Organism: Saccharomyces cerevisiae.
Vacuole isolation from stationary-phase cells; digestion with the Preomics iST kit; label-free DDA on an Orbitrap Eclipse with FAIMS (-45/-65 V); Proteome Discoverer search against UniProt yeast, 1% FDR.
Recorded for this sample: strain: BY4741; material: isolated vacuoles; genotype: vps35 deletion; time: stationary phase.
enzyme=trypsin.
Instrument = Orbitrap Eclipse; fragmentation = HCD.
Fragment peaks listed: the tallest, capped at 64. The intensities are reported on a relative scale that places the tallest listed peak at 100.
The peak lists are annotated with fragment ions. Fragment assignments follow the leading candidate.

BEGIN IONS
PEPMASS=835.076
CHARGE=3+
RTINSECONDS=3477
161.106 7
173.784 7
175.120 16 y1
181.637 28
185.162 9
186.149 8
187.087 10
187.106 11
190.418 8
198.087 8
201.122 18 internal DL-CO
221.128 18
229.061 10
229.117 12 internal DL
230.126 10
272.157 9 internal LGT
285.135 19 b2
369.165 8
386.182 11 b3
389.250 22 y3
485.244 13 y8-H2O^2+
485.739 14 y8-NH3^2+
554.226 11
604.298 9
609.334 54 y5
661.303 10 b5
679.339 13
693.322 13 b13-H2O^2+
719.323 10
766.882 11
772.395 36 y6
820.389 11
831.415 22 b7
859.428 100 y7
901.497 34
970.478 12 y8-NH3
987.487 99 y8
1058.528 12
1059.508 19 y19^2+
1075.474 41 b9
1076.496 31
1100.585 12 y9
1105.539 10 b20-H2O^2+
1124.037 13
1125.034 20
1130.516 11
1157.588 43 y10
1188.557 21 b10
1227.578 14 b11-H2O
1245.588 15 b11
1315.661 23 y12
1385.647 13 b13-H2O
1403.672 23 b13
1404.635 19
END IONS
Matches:
* FHTFQGIEDLGTGIQSYGYITR | very high
Explained intensity: 67%
Backbone bonds with an ion: 15 of 21
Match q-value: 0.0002
Stretches of unproven order: F1-H2, F4-Q5, G6-I7, E8-D9, G18-Y19, I20-T21